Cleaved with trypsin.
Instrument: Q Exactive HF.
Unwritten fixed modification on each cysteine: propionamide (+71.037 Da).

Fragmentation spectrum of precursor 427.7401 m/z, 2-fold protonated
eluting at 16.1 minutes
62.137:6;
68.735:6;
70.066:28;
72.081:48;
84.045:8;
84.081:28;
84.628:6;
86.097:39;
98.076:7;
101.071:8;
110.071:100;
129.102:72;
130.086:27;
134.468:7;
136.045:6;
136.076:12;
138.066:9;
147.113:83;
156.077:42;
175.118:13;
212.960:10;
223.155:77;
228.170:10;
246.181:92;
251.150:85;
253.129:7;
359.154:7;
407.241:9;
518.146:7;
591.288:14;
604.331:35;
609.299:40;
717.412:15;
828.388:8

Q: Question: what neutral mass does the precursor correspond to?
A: First m/z − 1.00728, then × 2: 853.466 Da.

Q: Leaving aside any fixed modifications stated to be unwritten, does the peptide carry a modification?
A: None.

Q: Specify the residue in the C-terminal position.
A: K (lysine).

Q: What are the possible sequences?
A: HLGVSDVK (prob. 99%)

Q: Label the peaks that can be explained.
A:
72.081: immonium V
84.081: immonium K-NH3
86.097: immonium L/I
110.071: immonium H
129.102: y1-H2O
130.086: y1-NH3
147.113: y1
223.155: a2
228.170: y2-H2O
246.181: y2
251.150: b2
359.154: int(GVSD)
407.241: b4
591.288: b6-H2O
604.331: y6
609.299: b6
717.412: y7

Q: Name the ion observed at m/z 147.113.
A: m/z 147.113 is y1: the last residue (K), charge 1+.

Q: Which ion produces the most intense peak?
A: Assignment for m/z 110.071: immonium H, i.e. the immonium ion of histidine.